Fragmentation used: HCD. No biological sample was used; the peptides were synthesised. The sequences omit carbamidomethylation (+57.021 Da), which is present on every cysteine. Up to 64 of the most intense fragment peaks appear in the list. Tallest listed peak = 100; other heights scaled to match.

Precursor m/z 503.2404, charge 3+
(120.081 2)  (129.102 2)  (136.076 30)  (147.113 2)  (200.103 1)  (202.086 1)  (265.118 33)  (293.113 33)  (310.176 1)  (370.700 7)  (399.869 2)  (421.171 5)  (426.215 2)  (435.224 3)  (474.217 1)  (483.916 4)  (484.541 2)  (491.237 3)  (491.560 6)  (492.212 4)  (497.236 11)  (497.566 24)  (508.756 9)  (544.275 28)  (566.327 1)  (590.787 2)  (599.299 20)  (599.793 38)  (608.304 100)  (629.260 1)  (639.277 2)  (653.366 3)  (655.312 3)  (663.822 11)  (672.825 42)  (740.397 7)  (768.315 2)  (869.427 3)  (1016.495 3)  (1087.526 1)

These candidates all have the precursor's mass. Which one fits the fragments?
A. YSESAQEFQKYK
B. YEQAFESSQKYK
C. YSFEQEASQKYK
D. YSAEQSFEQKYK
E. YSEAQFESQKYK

B; YEQAFESSQKYK. Matching b and y ions: 4 for A, 17 for B, 5 for C, 4 for D and 5 for E.

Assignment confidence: very high, 99%
Marked peaks: 147.113 is y1; 310.176 is y2; 566.327 is y4; 653.366 is y5; 740.397 is y6; 370.700 is y6++; 435.224 is y7++; 1016.495 is y8; 508.756 is y8++; 544.275 is y9++; 608.304 is y10++; 672.825 is y11++; 293.113 is b2; 421.171 is b3; 492.212 is b4; 639.277 is b5; 768.315 is b6; 129.102 is y1-H2O; 426.215 is y7-H2O++; 599.299 is y10-H2O++; 599.793 is y10-NH3++; 663.822 is y11-H2O++; 265.118 is a2; 497.236 is p-H2O+++; 497.566 is p-NH3+++; 200.103 is internal-QA; 120.081 is imm. F; 136.076 is imm. Y